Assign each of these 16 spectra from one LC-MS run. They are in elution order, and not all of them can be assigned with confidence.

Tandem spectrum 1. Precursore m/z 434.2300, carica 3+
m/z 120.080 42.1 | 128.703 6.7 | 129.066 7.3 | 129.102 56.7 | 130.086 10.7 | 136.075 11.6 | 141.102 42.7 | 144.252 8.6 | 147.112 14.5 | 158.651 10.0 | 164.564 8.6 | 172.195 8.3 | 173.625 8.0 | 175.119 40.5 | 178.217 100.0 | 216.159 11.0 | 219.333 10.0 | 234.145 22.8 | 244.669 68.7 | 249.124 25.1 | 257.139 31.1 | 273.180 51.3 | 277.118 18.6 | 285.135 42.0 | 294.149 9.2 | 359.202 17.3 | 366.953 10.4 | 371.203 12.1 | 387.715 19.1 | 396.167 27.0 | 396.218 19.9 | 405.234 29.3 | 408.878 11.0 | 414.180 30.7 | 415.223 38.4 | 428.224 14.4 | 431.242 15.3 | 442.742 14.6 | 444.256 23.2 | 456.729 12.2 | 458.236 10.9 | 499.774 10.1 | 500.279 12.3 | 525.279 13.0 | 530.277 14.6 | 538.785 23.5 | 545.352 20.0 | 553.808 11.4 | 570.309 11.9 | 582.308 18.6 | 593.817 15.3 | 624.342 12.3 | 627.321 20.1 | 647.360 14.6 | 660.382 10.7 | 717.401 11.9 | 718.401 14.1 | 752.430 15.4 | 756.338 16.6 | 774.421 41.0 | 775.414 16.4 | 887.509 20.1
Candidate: HFELGGDK(gg)KR - weak, 60%; or HFELGGDKK(gg)R - very weak, 35%
The doubt is over which residue is modified.
Assigned peaks (first sequence): [(120.080, "immonium F"), (175.119, "y(1)"), (257.139, "a(2)"), (273.180, "y(3)(2+)"), (285.135, "b(2)"), (359.202, "y(5)(2+)"), (387.715, "y(6)(2+)"), (396.167, "b(3)-18"), (414.180, "b(3)"), (428.224, "precursor-18(3+)"), (444.256, "y(7)(2+)"), (499.774, "y(8)-18(2+)"), (500.279, "y(8)-18(2+) iso1"), (545.352, "y(3)"), (582.308, "y(9)(2+)"), (660.382, "y(4)"), (717.401, "y(5)"), (756.338, "b(7)"), (774.421, "y(6)"), (887.509, "y(7)")]

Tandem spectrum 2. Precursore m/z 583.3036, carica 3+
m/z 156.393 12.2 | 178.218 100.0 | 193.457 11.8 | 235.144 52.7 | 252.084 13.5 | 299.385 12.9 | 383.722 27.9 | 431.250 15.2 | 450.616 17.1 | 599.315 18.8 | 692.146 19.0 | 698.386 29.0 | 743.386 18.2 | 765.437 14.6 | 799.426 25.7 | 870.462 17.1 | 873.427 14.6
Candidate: YVK(gg)TTGNATVDHLSK - strong, 90%
Monoisotopic mass: 1746.8901 Da; Precursor error: -0.6 ppm; Intensity explained: 38%; Residues the ladder does not order: Y1-V2, K3-N7, D11-K15
Assigned peaks: [(235.144, "a(2)"), (599.315, "y(5)"), (698.386, "y(6)"), (743.386, "y(13)(2+)"), (799.426, "y(7)"), (870.462, "y(8)")]

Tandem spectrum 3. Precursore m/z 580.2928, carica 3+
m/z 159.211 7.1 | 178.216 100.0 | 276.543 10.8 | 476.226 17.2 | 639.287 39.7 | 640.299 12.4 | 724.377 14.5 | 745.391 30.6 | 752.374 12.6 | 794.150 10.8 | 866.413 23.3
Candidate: RFDGYLNQGANNK(gg)K - strong, 90%
Monoisotopic mass: 1737.8547 Da; Precursor error: +1.1 ppm; Intensity explained: 49%; Residues the ladder does not order: R1-G4, G9-K14
Assigned peaks: [(476.226, "b(4)"), (639.287, "b(5)"), (724.377, "a(6)"), (745.391, "y(6)"), (752.374, "b(6)"), (866.413, "b(7)")]

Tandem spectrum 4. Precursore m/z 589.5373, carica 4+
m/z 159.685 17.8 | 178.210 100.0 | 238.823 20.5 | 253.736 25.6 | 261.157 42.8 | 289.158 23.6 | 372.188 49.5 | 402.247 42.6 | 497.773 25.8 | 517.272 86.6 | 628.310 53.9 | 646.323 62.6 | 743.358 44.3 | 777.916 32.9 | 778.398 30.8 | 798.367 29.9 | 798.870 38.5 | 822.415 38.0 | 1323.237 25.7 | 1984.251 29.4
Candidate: K(gg)FQGIKHEC(cam)QANGPEDLNR - weak, 60%; or KFQGIK(gg)HEC(cam)QANGPEDLNR - very weak, 30%
The doubt is over which residue is modified.
Assigned peaks (first sequence): [(289.158, "y(2)"), (372.188, "y(6)(2+)"), (402.247, "y(3)"), (517.272, "y(4)"), (628.310, "y(5)-18"), (646.323, "y(5)"), (743.358, "y(6)"), (798.367, "b(13)-17(2+)"), (798.870, "b(13)-17(2+) iso1")]

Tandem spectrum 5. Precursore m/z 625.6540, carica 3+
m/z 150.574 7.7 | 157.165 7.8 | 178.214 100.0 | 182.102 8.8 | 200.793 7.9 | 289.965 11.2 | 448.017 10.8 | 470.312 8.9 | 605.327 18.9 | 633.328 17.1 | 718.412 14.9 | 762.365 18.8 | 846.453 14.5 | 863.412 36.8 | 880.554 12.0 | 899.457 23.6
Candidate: IKDK(gg)QGDITEDETIR - weak, 50%; or IK(gg)DKQGDITEDETIR - weak, 40%
The doubt is over which residue is modified.
Assigned peaks (first sequence): [(633.328, "y(5)"), (762.365, "y(6)"), (863.412, "y(7)"), (899.457, "b(7)")]

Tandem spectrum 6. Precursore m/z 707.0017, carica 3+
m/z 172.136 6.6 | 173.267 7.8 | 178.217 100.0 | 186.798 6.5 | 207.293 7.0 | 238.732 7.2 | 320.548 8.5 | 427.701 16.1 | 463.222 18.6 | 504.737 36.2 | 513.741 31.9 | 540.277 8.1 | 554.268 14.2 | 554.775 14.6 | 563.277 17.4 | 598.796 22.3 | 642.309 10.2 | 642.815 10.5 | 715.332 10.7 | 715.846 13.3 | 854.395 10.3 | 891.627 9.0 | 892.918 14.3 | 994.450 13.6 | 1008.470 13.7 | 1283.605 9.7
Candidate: HYRGPAGDATVASEK(gg)ESVM - strong, 90%
Monoisotopic mass: 2117.9800 Da; Precursor error: +1.5 ppm; Intensity explained: 55%; Residues the ladder does not order: H1-D8, E14-M19
Assigned peaks: [(427.701, "b(8)(2+)"), (463.222, "b(9)(2+)"), (504.737, "b(10)-18(2+)"), (513.741, "b(10)(2+)"), (554.268, "b(11)-18(2+)"), (554.775, "b(11)-18(2+) iso1"), (563.277, "b(11)(2+)"), (598.796, "b(12)(2+)"), (642.309, "b(13)(2+)"), (642.815, "b(13)(2+) iso1"), (854.395, "b(8)"), (994.450, "y(8)"), (1008.470, "b(10)-18"), (1283.605, "b(13)")]

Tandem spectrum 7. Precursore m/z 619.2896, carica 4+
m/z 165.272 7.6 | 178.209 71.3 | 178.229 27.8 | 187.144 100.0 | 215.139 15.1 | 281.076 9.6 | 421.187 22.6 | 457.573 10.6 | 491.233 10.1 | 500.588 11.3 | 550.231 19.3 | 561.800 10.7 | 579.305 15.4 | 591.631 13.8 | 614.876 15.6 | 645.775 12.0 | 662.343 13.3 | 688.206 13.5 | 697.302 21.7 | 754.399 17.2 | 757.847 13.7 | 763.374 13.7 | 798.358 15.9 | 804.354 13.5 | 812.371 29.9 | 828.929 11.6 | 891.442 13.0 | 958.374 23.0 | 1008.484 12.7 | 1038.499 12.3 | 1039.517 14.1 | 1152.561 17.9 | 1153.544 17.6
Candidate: HQLVHTGEK(gg)PFQC(cam)TFEGC(cam)GK - strong, 90%
Monoisotopic mass: 2473.1267 Da; Precursor error: +1.0 ppm; Intensity explained: 16%; Residues the ladder does not order: H1-Q12, G17-K20
Assigned peaks: [(421.187, "y(4)"), (550.231, "y(5)"), (697.302, "y(6)"), (798.358, "y(7)"), (958.374, "y(8)")]

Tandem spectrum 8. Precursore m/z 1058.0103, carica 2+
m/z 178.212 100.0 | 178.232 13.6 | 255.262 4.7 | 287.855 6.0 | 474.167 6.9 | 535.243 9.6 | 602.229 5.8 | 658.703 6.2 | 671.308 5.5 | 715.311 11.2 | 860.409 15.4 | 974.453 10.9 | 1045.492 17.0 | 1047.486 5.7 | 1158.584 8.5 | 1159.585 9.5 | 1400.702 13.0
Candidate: (pyro)-QM(ox)SGAQIK(gg)IANPVEGSTDR - strong, 90%
Monoisotopic mass: 2114.0062 Da; Precursor error: -0.1 ppm; Intensity explained: 43%; Residues the ladder does not order: Q1-A5, P12-E14, G15-R19
Assigned peaks: [(474.167, "b(5)"), (535.243, "y(5)"), (602.229, "b(6)"), (715.311, "b(7)"), (860.409, "y(8)"), (974.453, "y(9)"), (1045.492, "y(10)"), (1158.584, "y(11)"), (1159.585, "y(11) iso1"), (1400.702, "y(12)")]

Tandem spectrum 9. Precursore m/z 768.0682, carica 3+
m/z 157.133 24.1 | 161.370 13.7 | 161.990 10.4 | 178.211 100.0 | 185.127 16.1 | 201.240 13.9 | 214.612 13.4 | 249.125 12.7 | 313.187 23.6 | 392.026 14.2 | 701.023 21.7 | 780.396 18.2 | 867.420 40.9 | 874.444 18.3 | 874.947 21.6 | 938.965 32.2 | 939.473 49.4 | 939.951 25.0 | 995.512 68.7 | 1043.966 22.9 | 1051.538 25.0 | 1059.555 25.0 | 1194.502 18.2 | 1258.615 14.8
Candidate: ALQLEVDRLEELK(gg)MQNMK - weak, 40%; or ALQLEVDRLEELKMQNMK(gg) - very weak, 15%
The doubt is over which residue is modified.
Assigned peaks (first sequence): [(157.133, "a(2)"), (185.127, "b(2)"), (313.187, "b(3)"), (874.444, "y(13)(2+)"), (874.947, "y(13)(2+) iso1"), (938.965, "y(14)(2+)"), (939.473, "y(14)(2+) iso1"), (995.512, "y(15)(2+)"), (1059.555, "y(16)(2+)")]

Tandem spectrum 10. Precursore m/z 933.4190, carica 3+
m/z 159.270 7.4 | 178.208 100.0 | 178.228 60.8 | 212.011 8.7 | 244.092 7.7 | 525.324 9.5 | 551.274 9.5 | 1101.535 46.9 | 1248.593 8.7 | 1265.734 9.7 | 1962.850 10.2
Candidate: C(cam)SEEDLK(gg)AIQDM(ox)FPNMDQEVIR - weak, 60%
Assigned peaks: [(551.274, "y(9)(2+)"), (1101.535, "y(9)"), (1248.593, "y(10)")]

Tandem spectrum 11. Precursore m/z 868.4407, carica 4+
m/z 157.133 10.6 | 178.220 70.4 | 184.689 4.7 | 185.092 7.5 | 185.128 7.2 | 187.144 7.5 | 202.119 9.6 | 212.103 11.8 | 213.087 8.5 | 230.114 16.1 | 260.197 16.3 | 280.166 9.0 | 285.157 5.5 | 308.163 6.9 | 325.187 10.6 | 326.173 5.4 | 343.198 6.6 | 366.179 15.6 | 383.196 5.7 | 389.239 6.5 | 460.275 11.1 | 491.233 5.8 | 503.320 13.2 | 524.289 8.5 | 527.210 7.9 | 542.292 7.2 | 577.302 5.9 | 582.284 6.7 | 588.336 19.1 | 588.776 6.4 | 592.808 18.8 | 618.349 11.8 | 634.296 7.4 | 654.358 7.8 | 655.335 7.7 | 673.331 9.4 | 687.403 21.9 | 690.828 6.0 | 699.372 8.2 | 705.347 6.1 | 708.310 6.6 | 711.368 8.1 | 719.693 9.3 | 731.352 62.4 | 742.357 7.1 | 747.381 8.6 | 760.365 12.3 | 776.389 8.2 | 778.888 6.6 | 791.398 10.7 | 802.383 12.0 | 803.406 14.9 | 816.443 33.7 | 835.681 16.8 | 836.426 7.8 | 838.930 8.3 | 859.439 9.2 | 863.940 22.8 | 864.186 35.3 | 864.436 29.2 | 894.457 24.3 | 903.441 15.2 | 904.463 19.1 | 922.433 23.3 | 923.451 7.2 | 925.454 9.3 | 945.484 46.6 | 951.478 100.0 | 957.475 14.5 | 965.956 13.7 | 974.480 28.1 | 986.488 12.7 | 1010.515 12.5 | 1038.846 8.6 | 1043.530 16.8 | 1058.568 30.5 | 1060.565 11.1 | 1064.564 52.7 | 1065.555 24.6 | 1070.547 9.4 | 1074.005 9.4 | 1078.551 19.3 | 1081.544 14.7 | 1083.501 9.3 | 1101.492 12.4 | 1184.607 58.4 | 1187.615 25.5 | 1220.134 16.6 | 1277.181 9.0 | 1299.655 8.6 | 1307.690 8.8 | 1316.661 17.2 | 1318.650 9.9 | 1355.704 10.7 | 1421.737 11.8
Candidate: QTIGNSC(cam)GTIGLIHAVANNQDK(gg)LGFEDGSVLK - very strong, 99%
Monoisotopic mass: 3469.7260 Da; Precursor error: +2.2 ppm; Intensity explained: 40%; Residues the ladder does not order: G4-N5, G8-I10, G11-I13, H14-A15, V16-N18, N19-Q20, D21-K22, G28-V30, L31-K32
Assigned peaks: [(202.119, "a(2)"), (212.103, "b(2)-18"), (213.087, "b(2)-17"), (230.114, "b(2)"), (260.197, "y(2)"), (285.157, "int IGN"), (325.187, "b(3)-18"), (326.173, "b(3)-17"), (343.198, "b(3)"), (383.196, "b(4)-17"), (503.320, "y(5)"), (618.349, "y(6)"), (711.368, "y(12)(2+)"), (747.381, "y(7)"), (803.406, "b(16)-17(2+)"), (836.426, "y(31)(4+)"), (838.930, "b(17)-17(2+)"), (863.940, "precursor-18(4+)"), (864.186, "precursor-17(4+)"), (864.436, "precursor-17(4+) iso1"), (894.457, "y(8)"), (904.463, "b(18)(2+)"), (951.478, "y(9)"), (957.475, "y(26)(3+)"), (974.480, "y(17)(2+)"), (986.488, "y(27)(3+)"), (1043.530, "y(29)(3+)"), (1064.564, "y(10)"), (1074.005, "b(21)-18(2+)"), (1078.551, "y(19)(2+)"), (1220.134, "y(22)(2+)"), (1355.704, "y(25)(2+)"), (1421.737, "y(12)")]

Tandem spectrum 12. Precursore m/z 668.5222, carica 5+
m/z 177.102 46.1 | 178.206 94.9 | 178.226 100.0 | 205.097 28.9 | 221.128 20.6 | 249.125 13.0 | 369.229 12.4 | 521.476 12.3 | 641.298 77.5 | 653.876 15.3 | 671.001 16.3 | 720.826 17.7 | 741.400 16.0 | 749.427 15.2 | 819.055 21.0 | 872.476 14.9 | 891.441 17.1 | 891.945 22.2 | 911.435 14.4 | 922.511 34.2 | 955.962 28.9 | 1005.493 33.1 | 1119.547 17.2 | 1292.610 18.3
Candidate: GFGFVTFESEDIVEK(gg)VC(cam)EIHFHEINNK - weak, 55%
Assigned peaks: [(177.102, "a(2)"), (205.097, "b(2)"), (891.441, "y(13)(2+)"), (891.945, "y(13)(2+) iso1"), (955.962, "y(14)(2+)"), (1005.493, "y(15)(2+)"), (1119.547, "y(17)(2+)")]

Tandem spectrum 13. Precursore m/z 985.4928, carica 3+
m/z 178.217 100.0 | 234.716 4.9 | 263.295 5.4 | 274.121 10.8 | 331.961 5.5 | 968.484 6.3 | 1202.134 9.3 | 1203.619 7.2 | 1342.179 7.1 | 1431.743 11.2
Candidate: LC(cam)YDPDFEK(gg)LKPEYLQALPEMLK - very weak, 35%; or LC(cam)YDPDFEKLK(gg)PEYLQALPEMLK - very weak, 20%
The doubt is over which residue is modified.
Assigned peaks (first sequence): [(274.121, "b(2)"), (1202.134, "y(19)(2+)"), (1431.743, "y(12)")]

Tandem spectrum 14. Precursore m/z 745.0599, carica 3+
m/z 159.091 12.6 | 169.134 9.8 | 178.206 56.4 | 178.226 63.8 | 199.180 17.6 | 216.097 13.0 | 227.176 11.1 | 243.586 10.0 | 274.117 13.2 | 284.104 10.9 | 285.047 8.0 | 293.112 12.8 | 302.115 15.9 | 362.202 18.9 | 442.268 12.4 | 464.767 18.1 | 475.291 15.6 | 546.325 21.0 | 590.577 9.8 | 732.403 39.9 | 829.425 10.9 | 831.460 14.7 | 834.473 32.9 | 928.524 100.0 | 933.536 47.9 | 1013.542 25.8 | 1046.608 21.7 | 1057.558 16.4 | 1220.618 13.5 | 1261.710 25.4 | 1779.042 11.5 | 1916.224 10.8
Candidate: DWSK(gg)VVLAYEPVWAIGTGK - very strong, 99%
Monoisotopic mass: 2232.1579 Da; Precursor error: -0.0 ppm; Intensity explained: 52%; Residues the ladder does not order: D1-W2, S3-V6, L7-A8, G16-K19
Assigned peaks: [(159.091, "immonium W"), (216.097, "int GTG"), (274.117, "a(2)"), (284.104, "b(2)-18"), (293.112, "int YE"), (302.115, "b(2)"), (362.202, "y(4)"), (464.767, "y(9)(2+)"), (475.291, "y(5)"), (546.325, "y(6)"), (732.403, "y(7)"), (829.425, "b(6)"), (831.460, "y(8)"), (928.524, "y(9)"), (1013.542, "b(8)"), (1057.558, "y(10)"), (1220.618, "y(11)")]
Further peaks fit a co-eluting peptide: LISQIVSSITASLR (2+, m/z 744.44): b(2) 227.176, b(4) 442.268, y(8) 834.473, y(9) 933.536, y(12) 1261.710

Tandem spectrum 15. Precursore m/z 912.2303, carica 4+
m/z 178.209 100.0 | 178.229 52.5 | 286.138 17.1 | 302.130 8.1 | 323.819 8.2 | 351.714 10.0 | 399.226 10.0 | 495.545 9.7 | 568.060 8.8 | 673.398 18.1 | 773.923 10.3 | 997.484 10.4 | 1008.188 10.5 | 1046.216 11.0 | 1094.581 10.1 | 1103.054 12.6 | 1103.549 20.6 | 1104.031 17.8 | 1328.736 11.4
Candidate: DAVLLLFANKQDLPNAMAISEM(ox)TDK(gg)LGLQSLR - very weak, 30%; or DAVLLLFANKQDLPNAM(ox)AISEMTDK(gg)LGLQSLR - very weak, 30%
The doubt is over which residue is modified.
Assigned peaks (first sequence): [(286.138, "b(3)"), (399.226, "b(4)"), (673.398, "y(6)"), (1103.054, "y(19)(2+)"), (1103.549, "y(19)(2+) iso1"), (1328.736, "b(12)")]

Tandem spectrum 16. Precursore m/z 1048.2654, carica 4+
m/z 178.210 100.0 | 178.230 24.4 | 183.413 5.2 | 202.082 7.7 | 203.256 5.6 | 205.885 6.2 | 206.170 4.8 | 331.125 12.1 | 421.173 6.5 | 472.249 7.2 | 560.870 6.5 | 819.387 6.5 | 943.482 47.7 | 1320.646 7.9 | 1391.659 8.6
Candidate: SNEYQLIDC(cam)AQYFLDKIDVIK(gg)QADYVPSDQDLLR - very weak, 30%; or SNEYQLIDC(cam)AQYFLDK(gg)IDVIKQADYVPSDQDLLR - very weak, 25%
The doubt is over which residue is modified.
Assigned peaks (first sequence): [(202.082, "b(2)"), (331.125, "b(3)"), (421.173, "int EYQ"), (472.249, "y(8)(2+)"), (943.482, "y(8)"), (1320.646, "y(11)")]

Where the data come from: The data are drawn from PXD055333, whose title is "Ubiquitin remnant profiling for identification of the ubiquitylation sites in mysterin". This sample is of Homo sapiens origin. Experimental condition: strain: HEK293T; material: cells; genotype: mysterin RING finger mutant (H4014N) overexpression; extract: K-ε-GG ubiquitin remnant peptide enrichment. enzyme=trypsin. Fragmentation by HCD; spectra measured on Orbitrap Fusion Lumos.